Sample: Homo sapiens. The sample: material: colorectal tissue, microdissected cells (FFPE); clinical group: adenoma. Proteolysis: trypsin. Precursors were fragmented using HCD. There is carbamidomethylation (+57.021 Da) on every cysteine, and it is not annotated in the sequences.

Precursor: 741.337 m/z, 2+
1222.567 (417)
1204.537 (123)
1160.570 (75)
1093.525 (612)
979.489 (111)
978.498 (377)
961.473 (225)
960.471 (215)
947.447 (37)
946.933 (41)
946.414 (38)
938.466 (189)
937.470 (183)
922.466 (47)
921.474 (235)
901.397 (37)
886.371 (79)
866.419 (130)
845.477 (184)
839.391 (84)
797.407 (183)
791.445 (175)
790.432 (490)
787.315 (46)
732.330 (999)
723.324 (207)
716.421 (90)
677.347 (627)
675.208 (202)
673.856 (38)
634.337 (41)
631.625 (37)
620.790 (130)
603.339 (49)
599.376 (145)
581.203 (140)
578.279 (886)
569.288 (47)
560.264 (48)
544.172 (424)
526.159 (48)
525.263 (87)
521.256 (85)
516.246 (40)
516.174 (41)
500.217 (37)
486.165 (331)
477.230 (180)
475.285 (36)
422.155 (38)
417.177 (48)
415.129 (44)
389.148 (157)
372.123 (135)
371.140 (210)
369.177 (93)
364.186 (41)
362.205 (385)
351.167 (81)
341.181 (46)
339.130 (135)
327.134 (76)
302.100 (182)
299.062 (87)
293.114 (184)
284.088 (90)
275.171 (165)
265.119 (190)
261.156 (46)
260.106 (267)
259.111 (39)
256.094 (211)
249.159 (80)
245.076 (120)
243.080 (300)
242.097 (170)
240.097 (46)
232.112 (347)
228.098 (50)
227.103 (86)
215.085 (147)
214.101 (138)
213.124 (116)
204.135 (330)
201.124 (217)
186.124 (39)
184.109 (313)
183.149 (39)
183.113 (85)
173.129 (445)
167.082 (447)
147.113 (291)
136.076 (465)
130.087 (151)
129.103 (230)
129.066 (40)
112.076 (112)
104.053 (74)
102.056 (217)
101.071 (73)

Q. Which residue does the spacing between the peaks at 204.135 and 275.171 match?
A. They sit 71.036 apart, and that matches alanine (A) (residue mass 71.037).

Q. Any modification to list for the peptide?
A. Yes. Mods: deamidation on N4.

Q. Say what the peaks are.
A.
a1	101.071
immonium E	102.056
immonium M	104.053
int(AG)	129.066
y1-H2O	129.103
y1-NH3	130.087
y1	147.113
int(VT-CO)	173.129
int(VT-H2O)	183.113
y2-H2O	186.124
int(VT)	201.124
y2	204.135
a2	232.112
b2-H2O	242.097
b2-NH3	243.080
int(EN[Deamidated])	245.076
b2	260.106
y3	275.171
int(EN[Deamidated]G-H2O)	284.088
int(EN[Deamidated]G)	302.100
y4	362.205
b3-H2O	371.140
b3-NH3	372.123
b3	389.148
y5	477.230
b4-H2O	486.165
b5-NH3	544.172
y6-H2O	560.264
y6	578.279
b6-NH3	675.208
y7	677.347
p-H2O(2+)	732.330
b7-H2O	787.315
y8	790.432
b8-H2O	886.371
y9	921.474
y10-NH3	961.473
y10	978.498
y11	1093.525
y12	1222.567

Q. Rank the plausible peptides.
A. QMEN[Deamidated]GMLVTDSAGK [near certain]

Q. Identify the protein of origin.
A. Multidrug resistance-associated protein 1 (ABCC1, P33527), residues 895 to 908.

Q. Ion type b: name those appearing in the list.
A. b2 and b3.

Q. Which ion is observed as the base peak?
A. m/z 732.330 is identified as p-H2O(2+), representing the whole peptide after loss of water.